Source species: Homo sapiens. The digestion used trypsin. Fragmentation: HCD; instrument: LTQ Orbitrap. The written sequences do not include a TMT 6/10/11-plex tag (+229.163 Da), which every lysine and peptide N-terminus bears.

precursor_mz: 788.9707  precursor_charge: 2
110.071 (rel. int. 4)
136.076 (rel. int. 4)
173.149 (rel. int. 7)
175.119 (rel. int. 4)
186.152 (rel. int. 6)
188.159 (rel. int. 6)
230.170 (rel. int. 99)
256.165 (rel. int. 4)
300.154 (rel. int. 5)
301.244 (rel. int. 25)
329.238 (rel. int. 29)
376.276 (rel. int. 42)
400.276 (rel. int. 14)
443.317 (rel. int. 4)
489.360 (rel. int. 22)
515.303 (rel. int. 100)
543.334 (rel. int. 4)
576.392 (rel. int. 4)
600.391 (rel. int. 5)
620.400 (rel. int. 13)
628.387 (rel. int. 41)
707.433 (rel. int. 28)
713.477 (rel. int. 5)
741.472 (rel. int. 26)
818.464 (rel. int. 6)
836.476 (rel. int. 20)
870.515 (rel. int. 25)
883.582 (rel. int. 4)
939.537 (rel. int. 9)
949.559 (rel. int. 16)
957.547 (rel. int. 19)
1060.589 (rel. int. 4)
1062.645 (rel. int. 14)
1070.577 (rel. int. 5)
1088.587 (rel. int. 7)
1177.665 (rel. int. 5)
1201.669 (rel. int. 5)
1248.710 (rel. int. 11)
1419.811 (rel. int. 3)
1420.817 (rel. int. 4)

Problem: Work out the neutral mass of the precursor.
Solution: The neutral mass is 1575.927 Da, from (m/z − 1.00728) × 2.

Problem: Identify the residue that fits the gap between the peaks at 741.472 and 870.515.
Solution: The interval measures 129.043 and matches glutamate (E), residue mass 129.043.

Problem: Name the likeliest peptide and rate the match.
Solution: VADLIESMLK (0.99)

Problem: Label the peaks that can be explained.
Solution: 515.303 b3, 230.170 tag ion, 376.276 y1, 628.387 b4, 329.238 b1, 707.433 y4, 741.472 b5, 301.244 a1, 870.515 b6, 489.360 y2, 836.476 y5, 957.547 b7, 949.559 y6, 1062.645 y7, 400.276 b2, 620.400 y3, 1248.710 y9, 939.537 b7-18, 1088.587 b8, 818.464 y5-18, 713.477 a5, 600.391 a4, 1070.577 b8-18, 1177.665 y8, 300.154 internal-ADL, 1201.669 b9, 1060.589 a8

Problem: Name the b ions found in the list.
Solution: b1, b2, b3, b4, b5, b6, b7, b8 and b9.

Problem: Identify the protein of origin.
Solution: L-lactate dehydrogenase B chain (LDHB, P07195), residues 257 to 266.

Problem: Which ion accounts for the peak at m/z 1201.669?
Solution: The ion observed at m/z 1201.669 is b9. It represents the first 9 residues (VADLIESML), charge 1+.

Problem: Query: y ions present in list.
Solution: y1, y2, y3, y4, y5, y6, y7, y8 and y9.